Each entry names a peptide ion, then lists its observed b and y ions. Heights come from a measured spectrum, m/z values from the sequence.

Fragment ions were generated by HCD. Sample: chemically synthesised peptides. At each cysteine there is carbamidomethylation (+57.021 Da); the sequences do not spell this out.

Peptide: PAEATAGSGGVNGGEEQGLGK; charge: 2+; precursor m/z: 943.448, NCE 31
1) 147.113;115 (y1)
2) 169.097;665 (b2)
3) 204.134;403 (y2)
4) 298.140;999 (b3)
5) 317.218;139 (y3)
6) 369.177;754 (b4)
7) 374.240;380 (y4)
8) 470.225;283 (b5)
9) 502.298;240 (y5)
10) 541.262;175 (b6)
11) 598.283;81 (b7)
12) 631.341;162 (y6)
13) 644.810;6 (y14++)
14) 685.315;54 (b8)
15) 759.363;22 (y17++)
16) 760.384;52 (y7)
17) 799.358;60 (b10)
18) 817.405;104 (y8)
19) 859.403;11 (y19++)
20) 874.427;291 (y9)
21) 898.427;68 (b11)
22) 988.469;435 (y10)
23) 1012.469;72 (b12)
24) 1069.491;23 (b13)
25) 1087.538;25 (y11)
26) 1144.559;188 (y12)
27) 1201.581;398 (y13)
28) 1255.555;12 (b15)
29) 1288.613;248 (y14)
30) 1345.634;477 (y15)
31) 1384.598;8 (b16)
32) 1416.671;421 (y16)
33) 1512.656;18 (b17)
34) 1517.719;208 (y17)
35) 1569.678;27 (b18)
36) 1588.756;112 (y18)
37) 1682.762;9 (b19)
38) 1717.799;35 (y19)
39) 1788.836;19 (y20)

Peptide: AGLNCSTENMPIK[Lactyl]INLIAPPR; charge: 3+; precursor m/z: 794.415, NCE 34
1) 175.119;277 (y1)
2) 242.150;72 (b3)
3) 272.172;107 (y2)
4) 356.193;85 (b4)
5) 369.224;999 (y3)
6) 440.262;883 (y4)
7) 553.346;877 (y5)
8) 652.408;50 (y11++)
9) 666.430;307 (y6)
10) 780.473;842 (y7)
11) 893.557;687 (y8)
12) 1093.673;391 (y9)
13) 1206.757;62 (y10)
14) 1303.810;267 (y11)

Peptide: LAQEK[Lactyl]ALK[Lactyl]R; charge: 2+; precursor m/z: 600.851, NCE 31
1) 175.119;578 (y1)
2) 185.128;447 (b2)
3) 280.182;3 (y4++)
4) 313.187;276 (b3)
5) 375.235;483 (y2)
6) 380.240;108 (y5++)
7) 442.230;143 (b4)
8) 444.761;26 (y6++)
9) 488.319;577 (y3)
10) 508.790;198 (y7++)
11) 544.309;78 (y8++)
12) 559.356;999 (y4)
13) 642.346;37 (b5)
14) 713.383;56 (b6)
15) 759.472;658 (y5)
16) 826.467;18 (b7)
17) 888.515;997 (y6)
18) 1016.573;428 (y7)
19) 1026.583;8 (b8)
20) 1087.611;202 (y8)

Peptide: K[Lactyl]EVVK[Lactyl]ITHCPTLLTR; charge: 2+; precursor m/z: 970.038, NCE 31
1) 175.119;527 (y1)
2) 276.167;240 (y2)
3) 330.166;614 (b2)
4) 389.251;170 (y3)
5) 429.234;999 (b3)
6) 528.303;211 (b4)
7) 549.790;26 (y9++)
8) 603.382;33 (y5)
9) 700.435;317 (y6)
10) 728.419;195 (b5)
11) 841.503;33 (b6)
12) 942.551;14 (b7)
13) 1079.609;10 (b8)
14) 1764.956;9 (b14)

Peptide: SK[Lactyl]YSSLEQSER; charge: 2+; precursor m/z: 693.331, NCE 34
1) 175.119;385 (y1)
2) 288.155;558 (b2)
3) 304.162;48 (y2)
4) 369.687;19 (b6++)
5) 391.194;72 (y3)
6) 434.208;24 (b7++)
7) 451.219;131 (b3)
8) 468.225;33 (y8++)
9) 519.252;99 (y4)
10) 625.283;41 (b5)
11) 648.295;121 (y5)
12) 761.379;117 (y6)
13) 848.411;206 (y7)
14) 935.443;619 (y8)
15) 1082.500;48 (b9)
16) 1098.506;999 (y9)

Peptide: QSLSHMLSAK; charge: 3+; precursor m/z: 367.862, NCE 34
1) 147.113;999 (y1)
2) 218.150;389 (y2)
3) 305.182;642 (y3)
4) 343.686;479 (y6++)
5) 387.202;382 (y7++)
6) 399.202;25 (b7++)
7) 418.266;396 (y4)
8) 443.744;26 (y8++)
9) 487.260;29 (y9++)
10) 549.307;677 (y5)
11) 686.365;119 (y6)
12) 773.397;167 (y7)

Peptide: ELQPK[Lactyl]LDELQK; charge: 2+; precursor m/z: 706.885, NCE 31
1) 147.113;233 (y1)
2) 243.134;171 (b2)
3) 275.171;36 (y2)
4) 371.193;64 (b3)
5) 388.255;52 (y3)
6) 473.266;29 (y7++)
7) 517.298;84 (y4)
8) 521.793;472 (y8++)
9) 632.325;321 (y5)
10) 633.832;3 (b10++)
11) 642.364;22 (y10++)
12) 668.361;24 (b5)
13) 745.409;282 (y6)
14) 896.472;145 (b7)
15) 945.525;51 (y7)
16) 1042.578;999 (y8)
17) 1138.599;4 (b9)
18) 1170.636;11 (y9)

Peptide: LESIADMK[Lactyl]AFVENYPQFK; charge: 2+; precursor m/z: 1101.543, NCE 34
1) 147.113;328 (y1)
2) 243.134;542 (b2)
3) 294.181;165 (y2)
4) 330.166;427 (b3)
5) 519.293;999 (y4)
6) 682.356;188 (y5)
7) 1024.510;303 (y8)
8) 1242.615;220 (y10)

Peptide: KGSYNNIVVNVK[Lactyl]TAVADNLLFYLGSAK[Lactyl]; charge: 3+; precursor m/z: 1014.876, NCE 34
1) 110.071;16 (y1++)
2) 137.081;11 (b3++)
3) 219.134;999 (y1)
4) 290.171;498 (y2)
5) 377.203;194 (y3)
6) 438.732;35 (b8++)
7) 488.267;10 (b9++)
8) 664.305;13 (b6)
9) 777.414;37 (y14++)
10) 876.457;223 (b8)
11) 975.526;276 (b9)
12) 977.530;62 (y17++)
13) 1034.552;8 (y18++)
14) 1730.944;16 (b16)